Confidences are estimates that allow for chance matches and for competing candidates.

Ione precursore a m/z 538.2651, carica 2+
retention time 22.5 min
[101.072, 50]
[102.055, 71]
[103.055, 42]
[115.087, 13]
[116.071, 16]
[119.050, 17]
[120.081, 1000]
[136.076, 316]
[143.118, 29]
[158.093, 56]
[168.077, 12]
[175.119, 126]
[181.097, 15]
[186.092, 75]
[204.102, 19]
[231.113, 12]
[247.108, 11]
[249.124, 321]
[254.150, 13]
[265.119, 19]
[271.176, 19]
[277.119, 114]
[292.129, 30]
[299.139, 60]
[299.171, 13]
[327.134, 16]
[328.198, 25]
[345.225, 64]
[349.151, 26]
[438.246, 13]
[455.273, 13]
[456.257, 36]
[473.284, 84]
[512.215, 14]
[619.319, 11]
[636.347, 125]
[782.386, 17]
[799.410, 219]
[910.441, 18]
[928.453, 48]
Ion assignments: 175.119 y1, 345.225 y3, 473.284 y4, 636.347 y5, 799.410 y6, 928.453 y7, 277.119 b2, 158.093 y1-NH3, 271.176 y2-NH3, 328.198 y3-NH3, 455.273 y4-H2O, 456.257 y4-NH3, 619.319 y5-NH3, 782.386 y6-NH3, 910.441 y7-H2O, 249.124 a2, 292.129 int YQ, 299.139 int YY-CO, 299.171 int QGI, 327.134 int YY, 349.151 int YQG, 512.215 int YYQG, 101.072 imm Q, 102.055 imm E, 120.081 imm F, 136.076 imm Y
Hits:
1. FEYYQGIR | 99%
Formula: C51H70N12O14; Precursor mass error: +2.0 ppm; Explained intensity: 90%; Bonds covered: 6 of 7; Residues whose order the peaks leave open: G6-I7

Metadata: Digestion: trypsin. Note that the instrument was Q Exactive.